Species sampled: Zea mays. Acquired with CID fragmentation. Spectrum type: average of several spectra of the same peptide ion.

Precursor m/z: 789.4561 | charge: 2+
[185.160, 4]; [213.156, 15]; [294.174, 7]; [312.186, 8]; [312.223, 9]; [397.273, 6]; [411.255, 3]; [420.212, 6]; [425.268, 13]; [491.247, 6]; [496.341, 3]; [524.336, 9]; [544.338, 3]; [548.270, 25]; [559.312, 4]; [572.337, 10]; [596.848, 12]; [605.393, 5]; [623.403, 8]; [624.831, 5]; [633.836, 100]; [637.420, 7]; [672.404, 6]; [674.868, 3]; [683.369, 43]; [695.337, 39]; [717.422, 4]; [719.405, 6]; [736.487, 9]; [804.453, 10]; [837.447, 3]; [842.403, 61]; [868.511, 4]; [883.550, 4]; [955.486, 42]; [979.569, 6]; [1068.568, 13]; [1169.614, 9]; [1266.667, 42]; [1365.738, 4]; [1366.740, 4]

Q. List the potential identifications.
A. LVVPTLLFFGASGTR
Reliability: very high

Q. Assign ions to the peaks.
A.
* 185.160 = a2
* 213.156 = b2
* 294.174 = internal-PTL-H2O
* 312.186 = internal-PTL
* 312.223 = b3
* 411.255 = internal-VPTL
* 420.212 = y4
* 425.268 = internal-PTLL
* 491.247 = y5
* 548.270 = y6
* 572.337 = internal-PTLLF
* 605.393 = b6-H2O
* 623.403 = b6
* 624.831 = y12-H2O^2
* 633.836 = y12^2
* 683.369 = y13^2
* 695.337 = y7
* 719.405 = internal-PTLLFF
* 736.487 = b7
* 842.403 = y8
* 883.550 = b8
* 955.486 = y9
* 1068.568 = y10
* 1169.614 = y11
* 1266.667 = y12
* 1365.738 = y13
* 1366.740 = y13 13C

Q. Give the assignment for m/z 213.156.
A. Ion b2 is the peak at m/z 213.156: the first 2 residues (LV), charge 1+.